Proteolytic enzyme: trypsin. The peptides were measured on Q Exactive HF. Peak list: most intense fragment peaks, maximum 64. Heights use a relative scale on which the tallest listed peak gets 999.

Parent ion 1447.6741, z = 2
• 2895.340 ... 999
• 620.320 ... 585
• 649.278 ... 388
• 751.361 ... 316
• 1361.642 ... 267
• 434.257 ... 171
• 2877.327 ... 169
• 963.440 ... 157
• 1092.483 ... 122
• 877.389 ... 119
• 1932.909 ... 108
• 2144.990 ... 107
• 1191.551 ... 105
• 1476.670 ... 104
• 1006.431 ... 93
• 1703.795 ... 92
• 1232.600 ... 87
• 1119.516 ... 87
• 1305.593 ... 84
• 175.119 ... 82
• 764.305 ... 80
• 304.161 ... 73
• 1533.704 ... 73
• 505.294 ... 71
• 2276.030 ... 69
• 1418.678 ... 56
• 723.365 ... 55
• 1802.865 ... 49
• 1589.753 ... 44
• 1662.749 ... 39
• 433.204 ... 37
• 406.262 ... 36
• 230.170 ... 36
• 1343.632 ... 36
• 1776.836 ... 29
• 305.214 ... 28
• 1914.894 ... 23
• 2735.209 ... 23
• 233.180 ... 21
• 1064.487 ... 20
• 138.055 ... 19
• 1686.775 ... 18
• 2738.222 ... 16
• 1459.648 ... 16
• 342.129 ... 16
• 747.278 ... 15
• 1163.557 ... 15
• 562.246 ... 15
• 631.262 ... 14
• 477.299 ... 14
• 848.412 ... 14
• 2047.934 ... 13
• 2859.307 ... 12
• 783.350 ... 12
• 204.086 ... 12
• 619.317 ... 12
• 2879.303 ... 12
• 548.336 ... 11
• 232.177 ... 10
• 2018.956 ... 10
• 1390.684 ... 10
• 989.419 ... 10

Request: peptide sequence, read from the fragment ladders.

From precursor m/z 1447.6741 and charge 2+, the neutral mass comes to 2893.334 Da.

The y-ion series, read from the C-terminus, with a start of 19.018 (water plus a proton):
y1 175.119: +156.101 = R
y2 304.161: +129.042 = E
y3 433.204: +129.043 = E
y4 562.246: +129.042 = E
y5 649.278: +87.032 = S
y6 764.305: +115.027 = D
y7 877.389: +113.084 = L/I
y8 1006.431: +129.042 = E
y9 1119.516: +113.085 = L/I
y10 1232.600: +113.084 = L/I
y11 1361.642: +129.042 = E
y12 1476.670: +115.028 = D
y13 1589.753: +113.083 = L/I
y14 1703.795: +114.042 = N
y15 1802.865: +99.070 = V
Delta mass, final y ion to intact peptide (MH+): 1091.48 = unidentified residues

The b ions, taken from the N-terminus, build up from a proton (1.007):
b1 434.257: +433.250 = E with the terminal +304.21
b2 505.294: +71.037 = A
b3 620.320: +115.026 = D
b4 751.361: +131.041 = M
b5 848.412: +97.051 = P
b6 963.440: +115.028 = D
b7 1092.483: +129.043 = E
b8 1191.551: +99.068 = V
b9 1305.593: +114.042 = N
b10 1418.678: +113.085 = L/I
b11 1533.704: +115.026 = D
b12 1662.749: +129.045 = E

[+304.2071]-EADMPDEVNIDELLELDSEEER is the matched peptide, and its calculated mass is 2893.335 Da. The masses do not tell L from I, so that choice is not read from the ladders.

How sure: confident
Marked peaks:
175.12 y1
304.16 y2
305.21 cleaved tag
342.13 int(PDE)
406.26 a1
433.20 y3
434.26 b1
477.30 a2
505.29 b2
562.25 y4
620.32 b3
631.26 y5-H2O
649.28 y5
723.37 a4
747.28 y6-NH3
751.36 b4
764.31 y6
848.41 b5
877.39 y7
963.44 b6
1006.43 y8
1064.49 a7
1092.48 b7
1119.52 y9
1163.56 a8
1191.55 b8
1232.60 y10
1305.59 b9
1343.63 y11-H2O
1361.64 y11
1390.68 a10
1418.68 b10
1459.65 y12-NH3
1476.67 y12
1533.70 b11
1589.75 y13
1662.75 b12
1686.78 y14-NH3
1703.80 y14
1802.87 y15
1914.89 y16-NH3